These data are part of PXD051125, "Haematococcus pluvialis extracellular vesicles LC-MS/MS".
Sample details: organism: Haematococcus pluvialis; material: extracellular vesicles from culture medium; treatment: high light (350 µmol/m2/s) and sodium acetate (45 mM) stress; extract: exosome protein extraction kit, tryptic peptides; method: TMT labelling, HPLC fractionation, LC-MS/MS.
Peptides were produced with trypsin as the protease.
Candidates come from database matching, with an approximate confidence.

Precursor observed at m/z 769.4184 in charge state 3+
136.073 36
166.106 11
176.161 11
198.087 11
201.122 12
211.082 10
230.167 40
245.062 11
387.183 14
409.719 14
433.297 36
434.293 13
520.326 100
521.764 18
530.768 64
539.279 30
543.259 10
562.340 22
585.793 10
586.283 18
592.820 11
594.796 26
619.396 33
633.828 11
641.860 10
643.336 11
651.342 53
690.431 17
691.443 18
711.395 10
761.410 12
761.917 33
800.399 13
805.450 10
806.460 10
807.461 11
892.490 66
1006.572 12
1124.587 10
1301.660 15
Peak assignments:
tag ion: 230.17
internal LSDA: 387.18
y2: 433.30
y3: 520.33
y4: 619.40
y5: 690.43
y6: 805.45
y6 13C: 806.46
y6 13C2: 807.46
y7: 892.49
b8-CH4SO: 1124.59
b9: 1301.66
Suggested sequence: (+229.16)-IVM(+15.99)NNNEQLLSDAVSGK(+229.16) (highly likely)
Theoretical neutral mass: 2305.2353 Da
Mass error: -0.9 ppm
Matched intensity: 41%
Cleavages seen: 7 of 16
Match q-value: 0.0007
Observed mass: 2305.233 Da
Residues the ladder does not order: I1-L9, G16-K17